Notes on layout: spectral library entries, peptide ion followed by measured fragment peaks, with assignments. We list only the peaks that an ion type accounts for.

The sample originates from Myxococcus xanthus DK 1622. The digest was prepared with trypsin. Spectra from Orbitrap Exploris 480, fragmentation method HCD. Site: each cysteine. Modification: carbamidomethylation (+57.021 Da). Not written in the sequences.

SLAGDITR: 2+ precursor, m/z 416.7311
259.140: 2.9 <y2-NH3>, 272.163: 2.5 <b3>, 276.168: 2.0 <y2>, 329.184: 1.3 <b4>, 373.214: 1.3 <y7 2+>, 389.252: 11.0 <y3>,
407.727: 1.2 <parent-H2O 2+>, 504.277: 4.8 <y4>, 561.300: 29.8 <y5>, 615.315: 1.6 <y6-NH3>, 632.337: 100.0 <y6>, 745.418: 1.7 <y7>
Match probability: 0.99

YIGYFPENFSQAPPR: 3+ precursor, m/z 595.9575
272.172: 16.5 <y2>, 277.156: 31.1 <b2>, 334.178: 27.4 <b3>, 341.145: 34.7 <int PEN>, 352.200: 15.8 <y3-NH3>, 368.164: 13.1 <int GYF>,
369.225: 100.0 <y3>, 440.262: 83.2 <y4>, 488.211: 13.8 <int FPEN>, 551.299: 12.1 <y5-NH3>, 563.277: 12.0 <y10-NH3 2+>, 568.321: 71.6 <y5>,
571.781: 32.3 <y10 2+>, 616.317: 14.1 <a5>, 644.305: 20.6 <b5>, 645.315: 21.7 <y11 2+>, 655.352: 93.3 <y6>, 802.425: 33.8 <y7>,
916.463: 23.7 <y8>, 967.421: 8.4 <b8-NH3>, 984.451: 13.8 <b8>, 1142.555: 27.0 <y10>
Match probability: 0.99